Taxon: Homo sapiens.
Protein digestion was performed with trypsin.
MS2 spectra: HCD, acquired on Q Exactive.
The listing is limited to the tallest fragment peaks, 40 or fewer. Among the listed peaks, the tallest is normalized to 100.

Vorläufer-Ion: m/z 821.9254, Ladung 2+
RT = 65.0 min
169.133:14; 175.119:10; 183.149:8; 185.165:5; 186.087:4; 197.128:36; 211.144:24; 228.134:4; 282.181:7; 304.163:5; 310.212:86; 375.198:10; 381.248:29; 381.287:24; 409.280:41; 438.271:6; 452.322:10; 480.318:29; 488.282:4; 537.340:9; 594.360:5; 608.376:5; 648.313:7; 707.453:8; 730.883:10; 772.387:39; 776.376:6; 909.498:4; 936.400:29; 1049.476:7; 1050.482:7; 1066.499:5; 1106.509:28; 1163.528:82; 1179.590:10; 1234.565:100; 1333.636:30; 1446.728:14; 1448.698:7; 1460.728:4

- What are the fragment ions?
  a2 169.133, y1 175.119, PL-CO internal 183.149, AGG internal 186.087, b2 197.128, PL internal 211.144, VAG internal 228.134, y2 304.163, b3 310.212, y3 375.198, PLVA internal 381.248, a4 381.287, b4 409.280, PLVAG internal 438.271, a5 452.322, b5 480.318, y4 488.282, b6 537.340, b7 594.360, y5 648.313, y14++ 772.387, y6 776.376, y7 936.400, y8 1049.476, y8 13C 1050.482, y9 1106.509, y10 1163.528, y11 1234.565, y12 1333.636, y13 1446.728

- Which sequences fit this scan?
  VPLVAGGIC(cam)QC(cam)LAER
Reliability: 99%
Runners-up: none

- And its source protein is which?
  Pulmonary surfactant-associated protein B (SFTPB, P07988), residues 238 to 252.